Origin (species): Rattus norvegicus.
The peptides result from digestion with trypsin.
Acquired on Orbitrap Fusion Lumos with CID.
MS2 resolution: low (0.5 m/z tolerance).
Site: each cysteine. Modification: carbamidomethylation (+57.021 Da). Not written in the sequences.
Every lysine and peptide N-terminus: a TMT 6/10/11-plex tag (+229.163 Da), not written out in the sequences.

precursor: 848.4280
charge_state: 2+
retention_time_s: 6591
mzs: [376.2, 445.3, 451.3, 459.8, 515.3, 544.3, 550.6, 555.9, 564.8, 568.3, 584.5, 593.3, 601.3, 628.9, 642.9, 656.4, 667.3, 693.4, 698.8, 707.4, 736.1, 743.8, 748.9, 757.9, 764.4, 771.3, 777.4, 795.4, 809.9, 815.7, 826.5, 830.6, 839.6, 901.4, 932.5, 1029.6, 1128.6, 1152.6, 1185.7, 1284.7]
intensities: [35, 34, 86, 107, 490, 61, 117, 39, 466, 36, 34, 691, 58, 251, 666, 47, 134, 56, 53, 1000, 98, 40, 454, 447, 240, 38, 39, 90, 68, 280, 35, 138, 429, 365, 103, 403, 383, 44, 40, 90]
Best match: SQVGYHQVGVETY
Assignment confidence: almost certain
Formula: C73[13C]4H115N18[15N]O24 | Share of listed intensity explained: 77% | Backbone bonds with an ion: 11 of 12 | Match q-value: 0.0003 | Organism: Rattus norvegicus | Neutral mass: 1694.841 Da
Fragment annotation:
b2	445.3
b6^2	451.3
b7^2	515.3
b3	544.3
b8^2	564.8
y5	568.3
b9^2	593.3
b4	601.3
b10^2	642.9
y6	667.3
b11^2	707.4
b12^2	757.9
b5	764.4
y7-H2O	777.4
y7	795.4
parent-H2O^2	839.6
b6	901.4
y8	932.5
b7	1029.6
b8	1128.6
y10	1152.6
b9	1185.7
b10	1284.7